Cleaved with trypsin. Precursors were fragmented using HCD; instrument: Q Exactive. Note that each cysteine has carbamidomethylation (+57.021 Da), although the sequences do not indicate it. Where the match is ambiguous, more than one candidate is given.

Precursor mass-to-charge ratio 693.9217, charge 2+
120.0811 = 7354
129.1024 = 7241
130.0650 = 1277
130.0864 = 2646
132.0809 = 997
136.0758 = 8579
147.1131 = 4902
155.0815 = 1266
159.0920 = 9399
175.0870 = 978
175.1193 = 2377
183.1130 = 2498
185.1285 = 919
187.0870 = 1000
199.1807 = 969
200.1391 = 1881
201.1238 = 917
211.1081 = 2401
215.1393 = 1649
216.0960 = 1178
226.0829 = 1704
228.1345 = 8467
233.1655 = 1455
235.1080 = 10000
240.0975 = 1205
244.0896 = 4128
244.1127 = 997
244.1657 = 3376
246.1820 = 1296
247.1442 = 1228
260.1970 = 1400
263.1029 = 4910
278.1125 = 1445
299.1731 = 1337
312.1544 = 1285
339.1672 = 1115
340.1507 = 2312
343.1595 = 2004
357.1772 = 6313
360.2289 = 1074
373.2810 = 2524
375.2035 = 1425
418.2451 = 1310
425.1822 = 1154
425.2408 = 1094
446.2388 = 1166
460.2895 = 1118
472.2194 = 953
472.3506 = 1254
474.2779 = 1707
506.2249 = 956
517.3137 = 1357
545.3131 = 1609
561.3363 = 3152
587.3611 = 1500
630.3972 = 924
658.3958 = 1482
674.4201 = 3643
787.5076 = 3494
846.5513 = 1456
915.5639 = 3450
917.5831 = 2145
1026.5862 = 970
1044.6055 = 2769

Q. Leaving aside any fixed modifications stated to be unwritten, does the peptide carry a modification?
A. No modifications to list.

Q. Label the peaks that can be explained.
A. b2 at 228.13; imm(F) at 120.08; y1-H2O at 129.10; b3 at 357.18; y1 at 147.11; y1-NH3 at 130.09; y3 at 373.28; b2-NH3 at 211.11; b3-NH3 at 340.15; y9 at 917.58; a2 at 200.14; y8 at 846.55; GGLF internal at 375.20; y2 at 260.20; LAGG internal at 299.17; y4 at 472.35; b3-H2O at 339.17; LFV internal at 360.23

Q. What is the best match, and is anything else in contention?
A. {"INELAGGLFVLIK": "99%"}

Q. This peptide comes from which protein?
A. VWFA domain-containing protein (TDE_2296, Q73KC2), residues 401 to 413.

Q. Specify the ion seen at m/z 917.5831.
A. m/z 917.5831 is identified as y9, representing the last 9 residues (AGGLFVLIK), charge 1+.

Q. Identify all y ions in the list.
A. y1, y2, y3, y4, y8 and y9.

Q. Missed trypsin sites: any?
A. No.